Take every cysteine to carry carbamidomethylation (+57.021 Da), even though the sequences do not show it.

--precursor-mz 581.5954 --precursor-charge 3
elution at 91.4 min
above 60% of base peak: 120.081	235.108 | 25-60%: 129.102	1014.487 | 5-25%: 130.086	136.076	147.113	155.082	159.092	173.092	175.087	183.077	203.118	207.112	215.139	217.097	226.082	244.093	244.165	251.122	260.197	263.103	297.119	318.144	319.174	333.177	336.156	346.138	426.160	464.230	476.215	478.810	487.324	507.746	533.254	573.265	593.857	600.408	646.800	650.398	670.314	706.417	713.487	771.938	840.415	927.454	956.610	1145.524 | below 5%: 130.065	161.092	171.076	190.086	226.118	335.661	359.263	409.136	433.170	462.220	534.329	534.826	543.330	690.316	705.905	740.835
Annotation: 120.081 (F immonium), 129.102 (y1-H2O), 130.086 (y1-NH3), 147.113 (y1), 235.108 (a2), 263.103 (b2), 333.177 (y3), 335.661 (y6^2), 336.156 (a3), 346.138 (b3-H2O), 433.170 (b4-H2O), 462.220 (y4), 464.230 (y9^2), 507.746 (y10^2), 533.254 (y5), 573.265 (y11^2), 646.800 (y12^2), 670.314 (y6), 690.316 (y13^2), 740.835 (y14^2), 840.415 (y8), 927.454 (y9), 1014.487 (y10), 1145.524 (y11)
Top candidate: DFTSFMSSGIHAEGEK [secure]
Bond coverage: 12 of 15; Source protein: Profilin (NEMVEDRAFT_v1g246711, A7SQ65); Location: 64-79; Order not shown by the fragments: D1-F2, G9-I10, G14-E15

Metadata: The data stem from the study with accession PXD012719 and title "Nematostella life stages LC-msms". Sample organism: Nematostella vectensis. Proteolysis was carried out with trypsin. The measurements used Q Exactive as the mass spectrometer and HCD for fragmentation.